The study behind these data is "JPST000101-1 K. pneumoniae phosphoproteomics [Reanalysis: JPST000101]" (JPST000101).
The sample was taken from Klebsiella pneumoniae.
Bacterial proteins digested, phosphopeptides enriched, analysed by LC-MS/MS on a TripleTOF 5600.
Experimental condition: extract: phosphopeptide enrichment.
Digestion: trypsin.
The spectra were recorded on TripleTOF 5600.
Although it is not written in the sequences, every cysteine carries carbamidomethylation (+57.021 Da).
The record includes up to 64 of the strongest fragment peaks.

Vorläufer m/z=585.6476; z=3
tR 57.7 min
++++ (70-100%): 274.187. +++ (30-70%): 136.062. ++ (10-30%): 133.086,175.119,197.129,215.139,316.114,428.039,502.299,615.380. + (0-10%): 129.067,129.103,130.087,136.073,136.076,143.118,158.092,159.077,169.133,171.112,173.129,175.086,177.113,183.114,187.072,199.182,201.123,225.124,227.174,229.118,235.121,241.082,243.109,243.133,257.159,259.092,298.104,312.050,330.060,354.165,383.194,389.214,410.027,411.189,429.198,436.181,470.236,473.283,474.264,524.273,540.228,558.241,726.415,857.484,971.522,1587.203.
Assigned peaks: [(143.118, "internal GL-CO"), (158.092, "y(1)-NH3"), (159.077, "internal EG-CO"), (171.112, "internal GL"), (175.119, "y(1)"), (187.072, "internal EG"), (199.182, "internal LI-CO"), (201.123, "internal LD-CO"), (215.139, "a(2)"), (225.124, "b(2)-H2O"), (227.174, "internal LI"), (229.118, "internal LD"), (241.082, "internal EE-H2O"), (243.109, "internal NQ"), (243.133, "b(2)"), (257.159, "y(2)-NH3"), (259.092, "internal EE"), (274.187, "y(2)"), (298.104, "internal EEG-H2O"), (316.114, "internal EEG"), (354.165, "b(3)-H2O"), (389.214, "y(3)"), (429.198, "internal IEEG"), (470.236, "internal INNQ"), (502.299, "y(4)"), (540.228, "b(5)-H2O"), (558.241, "b(5)"), (615.380, "y(5)"), (726.415, "y(6)-NH3"), (857.484, "y(7)"), (971.522, "y(8)")]
Peptide call: EIEEGLINNQILDVR - 95%
Mods: none; Molecular formula: C75H127N21O27; Precursor error: -0.0 ppm; Explained intensity: 64%; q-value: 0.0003; Precursor neutral mass: 1753.921 Da; Residues the ladder does not order: E1-I2, E3-G5, N9-Q10